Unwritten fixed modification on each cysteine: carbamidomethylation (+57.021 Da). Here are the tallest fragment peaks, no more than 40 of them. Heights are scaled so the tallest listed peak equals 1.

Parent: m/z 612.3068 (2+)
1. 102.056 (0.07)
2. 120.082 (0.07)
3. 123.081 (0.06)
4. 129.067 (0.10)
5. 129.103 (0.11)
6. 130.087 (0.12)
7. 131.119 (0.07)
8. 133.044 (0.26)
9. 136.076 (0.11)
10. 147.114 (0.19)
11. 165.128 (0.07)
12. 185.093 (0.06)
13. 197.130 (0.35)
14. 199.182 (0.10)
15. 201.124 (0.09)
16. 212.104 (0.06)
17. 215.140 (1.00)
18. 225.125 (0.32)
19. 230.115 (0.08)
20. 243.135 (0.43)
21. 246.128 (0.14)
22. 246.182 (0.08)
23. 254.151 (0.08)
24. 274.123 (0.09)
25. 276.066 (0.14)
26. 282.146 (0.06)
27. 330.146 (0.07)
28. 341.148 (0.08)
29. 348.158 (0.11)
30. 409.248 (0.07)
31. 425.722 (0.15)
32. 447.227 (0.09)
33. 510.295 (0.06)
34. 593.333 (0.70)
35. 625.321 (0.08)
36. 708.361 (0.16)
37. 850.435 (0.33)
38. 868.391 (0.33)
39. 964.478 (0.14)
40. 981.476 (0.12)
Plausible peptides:
  Q[Deamidated]LICDPSYVK: 0.99
Modifications: deamidation on Q1
Chemical formula: C54H86N12O18S
Calculated monoisotopic mass: 1222.5904 Da
Intensity explained: 70%
Protein: Rab GDP dissociation inhibitor beta (GDI2, P50395)
Taxon: Homo sapiens
Precursor neutral mass: 1222.599 Da
Fragment annotation:
a1	102.056
y1-H2O	129.103
y1-NH3	130.087
immonium C(cam)	133.044
immonium Y	136.076
y1	147.114
internal PS	185.093
a2	215.140
b2-H2O	225.125
b2	243.135
internal IC-CO	246.128
y2	246.182
internal IC	274.123
internal CD	276.066
internal PSY-H2O	330.146
internal PSY	348.158
y3	409.248
internal PSYV	447.227
y5	593.333
y6	708.361
y7	868.391
y8	981.476

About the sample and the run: Sample origin: Homo sapiens. Conditions of this sample: method: Q Exactive, LC-MS/MS. The peptides come from proteins digested with trypsin. Spectra were acquired by HCD fragmentation.